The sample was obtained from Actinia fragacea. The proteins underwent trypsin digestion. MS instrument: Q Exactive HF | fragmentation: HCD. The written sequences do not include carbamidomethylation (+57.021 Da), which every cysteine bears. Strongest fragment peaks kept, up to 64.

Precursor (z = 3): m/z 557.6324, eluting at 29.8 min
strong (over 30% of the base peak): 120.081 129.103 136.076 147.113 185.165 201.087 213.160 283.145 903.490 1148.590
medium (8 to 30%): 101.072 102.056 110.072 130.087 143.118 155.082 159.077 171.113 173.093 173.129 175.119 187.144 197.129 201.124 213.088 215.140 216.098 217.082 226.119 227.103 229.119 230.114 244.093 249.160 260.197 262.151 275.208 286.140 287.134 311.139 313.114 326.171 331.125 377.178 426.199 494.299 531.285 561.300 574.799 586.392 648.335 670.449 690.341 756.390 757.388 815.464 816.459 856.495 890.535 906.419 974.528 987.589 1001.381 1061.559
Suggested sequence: VLYFSSASGNQEIKK
Match probability: 99%
Modified residues: none
Chemical formula: C75H119N19O24
Backbone bonds with an ion: 9 of 14
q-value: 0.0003
Termini: one end was not made by the enzyme
Order taken from the database: V1-L2, G9-I13
Peak annotations:
- y(1), 147.113
- y(2), 275.208
- y(7), 816.459
- y(8), 903.490
- y(9), 974.528
- y(10), 1061.559
- y(10)^2, 531.285
- y(11), 1148.590
- y(11)^2, 574.799
- y(12)^2, 648.335
- b(2), 213.160
- y(1)-18, 129.103
- y(1)-17, 130.087
- a(2), 185.165
- internal ASG, 216.098
- immonium Q, 101.072
- immonium E, 102.056
- immonium F, 120.081
- immonium Y, 136.076